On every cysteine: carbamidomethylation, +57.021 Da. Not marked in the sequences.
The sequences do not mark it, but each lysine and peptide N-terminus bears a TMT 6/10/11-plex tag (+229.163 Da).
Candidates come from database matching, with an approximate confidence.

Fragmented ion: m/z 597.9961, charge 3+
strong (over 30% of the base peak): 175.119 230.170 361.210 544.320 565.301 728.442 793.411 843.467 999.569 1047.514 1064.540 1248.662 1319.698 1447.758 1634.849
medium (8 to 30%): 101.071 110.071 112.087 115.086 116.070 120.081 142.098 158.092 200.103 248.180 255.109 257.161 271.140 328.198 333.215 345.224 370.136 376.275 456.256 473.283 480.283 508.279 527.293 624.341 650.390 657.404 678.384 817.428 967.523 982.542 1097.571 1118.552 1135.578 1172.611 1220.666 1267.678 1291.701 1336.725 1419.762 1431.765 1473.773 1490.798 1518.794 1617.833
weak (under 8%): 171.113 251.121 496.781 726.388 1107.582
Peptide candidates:
1. MFGIDRDAIAQAVR, 99%
Molecular formula: C75[13C]4H131N22[15N]O22S
Theoretical neutral mass: 1790.9664 Da
Precursor error: +0.0 ppm
Share of listed intensity explained: 83%
Backbone bonds with an ion: 13 of 13
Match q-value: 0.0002
Species: Homo sapiens
Precursor neutral mass: 1790.966 Da
Assigned peaks: 101.071 (immonium Q) | 112.087 (immonium R-NH3) | 120.081 (immonium F) | 158.092 (y1-NH3) | 171.113 (GI internal) | 175.119 (y1) | 200.103 (AQ internal) | 230.170 (whole tag) | 257.161 (y2-NH3) | 271.140 (AQA internal) | 328.198 (y3-NH3) | 333.215 (a1) | 345.224 (y3) | 361.210 (b1) | 456.256 (y4-NH3) | 473.283 (y4) | 480.283 (a2) | 508.279 (b2) | 527.293 (y5-NH3) | 544.320 (y5) | 565.301 (b3) | 650.390 (a4) | 657.404 (y6) | 678.384 (b4) | 728.442 (y7) | 793.411 (b5) | 843.467 (y8) | 982.542 (y9-NH3) | 999.569 (y9) | 1047.514 (b7-NH3) | 1064.540 (b7) | 1097.571 (y10-NH3) | 1107.582 (a8) | 1118.552 (b8-NH3) | 1135.578 (b8) | 1220.666 (a9) | 1248.662 (b9) | 1267.678 (y12-NH3) | 1291.701 (a10) | 1319.698 (b10) | 1419.762 (a11) | 1431.765 (y13) | 1447.758 (b11) | 1490.798 (a12) | 1518.794 (b12)

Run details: The sample comes from Homo sapiens. Secretomes dried, processed by SP3, digested with trypsin/LysC, TMT-labelled, pooled, high-pH reversed-phase fractionated into 8 fractions; nanoLC C18 50 cm, DDA on Q Exactive Plus or Orbitrap Fusion Lumos. Recorded for this sample: material: secretome (cell culture supernatant). Digestion enzyme: trypsin.